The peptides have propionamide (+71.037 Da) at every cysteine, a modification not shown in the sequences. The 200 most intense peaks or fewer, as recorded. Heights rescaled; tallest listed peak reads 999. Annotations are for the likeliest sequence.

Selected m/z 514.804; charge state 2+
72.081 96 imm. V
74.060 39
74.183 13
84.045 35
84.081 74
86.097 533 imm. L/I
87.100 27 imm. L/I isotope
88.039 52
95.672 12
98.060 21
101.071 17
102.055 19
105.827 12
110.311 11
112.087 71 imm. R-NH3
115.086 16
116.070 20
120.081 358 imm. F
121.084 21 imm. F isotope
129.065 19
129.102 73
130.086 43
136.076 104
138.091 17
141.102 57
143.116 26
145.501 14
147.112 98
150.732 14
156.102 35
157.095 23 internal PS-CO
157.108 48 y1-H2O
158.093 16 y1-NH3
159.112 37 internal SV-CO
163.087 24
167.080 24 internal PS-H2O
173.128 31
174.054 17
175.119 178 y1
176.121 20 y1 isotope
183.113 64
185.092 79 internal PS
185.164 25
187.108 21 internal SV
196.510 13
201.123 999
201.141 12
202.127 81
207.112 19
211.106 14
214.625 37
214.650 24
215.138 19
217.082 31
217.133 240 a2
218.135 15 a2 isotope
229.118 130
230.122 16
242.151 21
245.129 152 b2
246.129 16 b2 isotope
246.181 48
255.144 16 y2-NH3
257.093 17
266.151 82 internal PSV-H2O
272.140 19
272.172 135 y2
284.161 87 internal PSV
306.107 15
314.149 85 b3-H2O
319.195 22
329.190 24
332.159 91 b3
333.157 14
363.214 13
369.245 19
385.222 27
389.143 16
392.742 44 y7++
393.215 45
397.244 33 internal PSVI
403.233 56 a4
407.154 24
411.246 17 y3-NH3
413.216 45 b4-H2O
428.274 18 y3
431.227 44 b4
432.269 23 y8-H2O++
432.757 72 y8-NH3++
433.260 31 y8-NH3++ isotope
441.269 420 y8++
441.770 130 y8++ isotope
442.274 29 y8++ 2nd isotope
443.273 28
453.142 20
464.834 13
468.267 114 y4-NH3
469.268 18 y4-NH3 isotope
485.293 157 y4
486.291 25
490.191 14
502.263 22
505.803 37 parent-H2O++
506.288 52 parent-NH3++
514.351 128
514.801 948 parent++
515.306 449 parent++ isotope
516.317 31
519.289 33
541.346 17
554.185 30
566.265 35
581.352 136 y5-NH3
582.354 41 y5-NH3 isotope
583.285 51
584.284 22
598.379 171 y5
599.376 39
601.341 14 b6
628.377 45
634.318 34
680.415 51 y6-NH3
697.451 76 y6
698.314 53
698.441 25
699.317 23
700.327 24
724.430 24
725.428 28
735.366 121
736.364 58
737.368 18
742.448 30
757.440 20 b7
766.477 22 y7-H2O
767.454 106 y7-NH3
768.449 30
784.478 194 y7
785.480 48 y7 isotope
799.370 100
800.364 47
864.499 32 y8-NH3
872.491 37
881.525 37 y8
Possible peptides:
1. FPSVIGRPR, firm
Modified residues: none | Elemental formula: C47H77N15O11 | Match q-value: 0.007 | Protein match: Actin (PANT1444_LOCUS18605, A0A6T7U5C1) | Residues whose order the peaks leave open: none

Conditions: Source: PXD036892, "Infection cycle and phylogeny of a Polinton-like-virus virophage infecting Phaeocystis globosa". Conditions of this sample: method: Q Exactive HF. Peptides were produced with trypsin as the protease. Spectra were acquired by HCD fragmentation.